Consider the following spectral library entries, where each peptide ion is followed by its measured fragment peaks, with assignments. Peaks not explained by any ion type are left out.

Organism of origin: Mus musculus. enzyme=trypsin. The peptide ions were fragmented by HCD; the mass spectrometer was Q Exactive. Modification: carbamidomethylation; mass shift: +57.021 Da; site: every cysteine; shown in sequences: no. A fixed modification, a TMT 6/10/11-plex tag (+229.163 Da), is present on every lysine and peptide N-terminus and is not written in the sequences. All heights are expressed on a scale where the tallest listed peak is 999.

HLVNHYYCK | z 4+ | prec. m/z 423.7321
110.071/999 (immonium H)
136.076/952 (immonium Y)
184.118/55 (b1++)
230.170/494 (intact tag)
339.235/74 (a1)
367.229/294 (b1)
376.275/323 (y1)
415.744/71 (b5++)
480.313/140 (b2)
536.306/203 (y2)
579.382/107 (b3)
693.424/250 (b4)
699.368/129 (y3)
Probability correct: 0.99

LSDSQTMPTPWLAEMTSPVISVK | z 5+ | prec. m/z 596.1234
101.071/87 (immonium Q)
102.055/91 (immonium E)
104.053/496 (immonium M)
157.097/88 (internal SP-CO)
159.091/130 (immonium W)
167.081/61 (internal SP-H2O)
169.133/343 (internal PV-CO)
171.113/132 (internal PT-CO)
173.128/58 (internal IS-CO)
181.097/72 (internal PT-H2O)
185.092/87 (internal SP)
197.128/242 (internal PV)
199.107/142 (internal PT)
201.087/116 (internal AE)
201.123/60 (internal IS)
205.100/60 (internal TM-CO)
215.085/54 (internal TM-H2O)
230.170/264 (intact tag)
233.095/61 (internal TM)
256.144/229 (internal PW-CO)
284.139/303 (internal PW)
284.160/68 (internal SPV)
343.254/116 (b1)
376.275/999 (y1)
397.223/141 (internal PWL)
430.285/81 (b2)
468.260/73 (internal PWLA)
475.343/395 (y2)
482.239/50 (internal PTPW)
545.312/396 (b3)
562.375/905 (y3)
614.333/82 (b4-H2O)
632.344/192 (b4)
666.357/49 (internal PTPWLA)
675.459/369 (y4)
732.408/48 (a5)
760.402/268 (b5)
833.458/44 (a6)
843.439/225 (b6-H2O)
861.450/247 (b6)
871.581/100 (y6)
974.477/55 (b7-H2O)
992.490/141 (b7)
Probability correct: 0.99

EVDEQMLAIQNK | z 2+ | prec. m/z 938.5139
101.071/27 (immonium Q)
230.170/999 (intact tag)
258.108/32 (internal EQ)
331.217/185 (a1)
359.212/449 (b1)
373.135/34 (internal DEQ)
376.275/291 (y1)
430.285/85 (a2)
458.280/145 (b2)
473.292/49 (y2-NH3)
490.318/265 (y2)
573.307/570 (b3)
600.367/25 (y3-H2O)
601.349/88 (y3-NH3)
618.376/338 (y3)
674.355/64 (a4)
702.349/200 (b4)
731.460/205 (y4)
785.472/25 (y5-NH3)
802.413/84 (a5)
802.497/237 (y5)
830.407/396 (b5)
915.581/126 (y6)
929.510/37 (p-H2O++)
930.001/88 (p-NH3++)
933.452/83 (a6)
961.448/338 (b6)
1046.532/38 (a7)
1046.622/91 (y7)
1074.531/322 (b7)
1145.568/372 (b8)
1174.679/45 (y8)
1258.652/135 (b9)
1303.720/81 (y9)
1386.712/52 (b10)
1418.748/46 (y10)
1500.760/27 (b11)
1517.820/50 (y11)
Probability correct: 0.99

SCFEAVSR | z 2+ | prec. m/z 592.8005
102.056/212 (immonium E)
112.087/221 (immonium R-NH3)
120.081/156 (immonium F)
158.093/250 (y1-NH3)
175.119/957 (y1)
230.171/999 (intact tag)
245.124/166 (y2-NH3)
262.151/128 (y2)
432.256/192 (y4)
477.234/178 (b2)
583.794/107 (p-H2O++)
624.302/149 (b3)
725.349/103 (a4)
753.345/433 (b4)
824.381/515 (b5)
923.448/112 (b6)
Probability correct: 0.99